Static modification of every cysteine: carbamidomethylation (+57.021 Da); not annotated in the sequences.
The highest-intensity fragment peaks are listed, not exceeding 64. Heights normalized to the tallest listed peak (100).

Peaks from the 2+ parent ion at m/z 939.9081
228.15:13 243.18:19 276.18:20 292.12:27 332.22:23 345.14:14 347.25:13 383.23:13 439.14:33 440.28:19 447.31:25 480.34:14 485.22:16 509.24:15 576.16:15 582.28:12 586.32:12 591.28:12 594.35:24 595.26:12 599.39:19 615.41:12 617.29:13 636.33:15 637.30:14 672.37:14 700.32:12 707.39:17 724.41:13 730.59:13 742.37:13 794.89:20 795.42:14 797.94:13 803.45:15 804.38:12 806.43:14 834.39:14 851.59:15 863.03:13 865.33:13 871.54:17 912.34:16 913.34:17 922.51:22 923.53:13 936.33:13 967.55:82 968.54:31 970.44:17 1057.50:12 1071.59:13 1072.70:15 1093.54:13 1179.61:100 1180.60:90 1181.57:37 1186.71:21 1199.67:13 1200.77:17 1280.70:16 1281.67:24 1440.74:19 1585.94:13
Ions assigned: 292.12: b3; 332.22: y3; 439.14: b4; 447.31: y4; 594.35: y5; 595.26: y5 isotope; 599.39: b5; 672.37: a6; 700.32: b6; 707.39: y6; 912.34: b8; 967.55: y8; 968.54: y8 isotope; 1179.61: y10; 1180.60: y10 isotope; 1280.70: y11; 1440.74: y12
Sequence: YGAM[Oxidation]CTPDPYLFDGQK 99%
Modifications: oxidation on M4
Elemental formula: C83H119N19O27S2
Calculated mass: 1877.7964 Da
Error: +2.8 ppm
Bond coverage: 9 of 15
Order not fixed by the main ion series: Y1-A3, P7-D8, P9-Y10, G14-K16

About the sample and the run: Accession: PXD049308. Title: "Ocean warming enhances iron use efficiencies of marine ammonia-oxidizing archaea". The sample comes from Nitrosopumilus maritimus SCM1. Recorded for this sample: strain: SCM1; material: whole cells; medium: trace metal clean medium with 1 mM ammonia. The protease here was trypsin. For these measurements the instrument was Orbitrap Fusion. MS2 resolution: low (0.5 m/z tolerance).